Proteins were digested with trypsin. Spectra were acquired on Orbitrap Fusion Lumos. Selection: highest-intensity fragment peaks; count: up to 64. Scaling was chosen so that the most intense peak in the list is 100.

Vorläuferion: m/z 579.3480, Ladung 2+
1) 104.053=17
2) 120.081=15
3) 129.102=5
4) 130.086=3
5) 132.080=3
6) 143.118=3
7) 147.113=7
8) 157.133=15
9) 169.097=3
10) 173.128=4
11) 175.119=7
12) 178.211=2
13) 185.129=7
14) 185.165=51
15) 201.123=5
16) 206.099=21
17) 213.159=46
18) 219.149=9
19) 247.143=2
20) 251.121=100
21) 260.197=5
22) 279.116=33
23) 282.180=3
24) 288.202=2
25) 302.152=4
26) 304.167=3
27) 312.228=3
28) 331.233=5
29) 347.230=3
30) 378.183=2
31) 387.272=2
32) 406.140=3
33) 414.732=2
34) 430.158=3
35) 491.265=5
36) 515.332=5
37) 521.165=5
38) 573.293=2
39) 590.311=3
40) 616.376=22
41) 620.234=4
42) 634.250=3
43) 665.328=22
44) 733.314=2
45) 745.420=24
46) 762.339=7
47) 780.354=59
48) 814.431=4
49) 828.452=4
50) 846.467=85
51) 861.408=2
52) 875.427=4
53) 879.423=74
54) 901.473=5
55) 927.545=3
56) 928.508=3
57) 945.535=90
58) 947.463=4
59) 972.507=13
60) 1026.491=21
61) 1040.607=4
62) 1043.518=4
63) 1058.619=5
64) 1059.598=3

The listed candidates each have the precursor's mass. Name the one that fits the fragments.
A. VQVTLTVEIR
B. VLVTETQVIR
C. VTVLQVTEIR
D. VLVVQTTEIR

VLVTETQVIR, listed as B. b and y ions that find a matching peak: 3 for A, 11 for B, 5 for C and 7 for D.

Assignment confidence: 99%
Fragment assignments:
173.128	int(VT-CO)
175.119	y1
185.165	a2
201.123	int(VT)
213.159	b2
288.202	y2
312.228	b3
387.272	y3
414.732	y7-H2O++
515.332	y4
616.376	y5
745.420	y6
828.452	y7-H2O
846.467	y7
928.508	y8-NH3
945.535	y8
1040.607	y9-H2O
1058.619	y9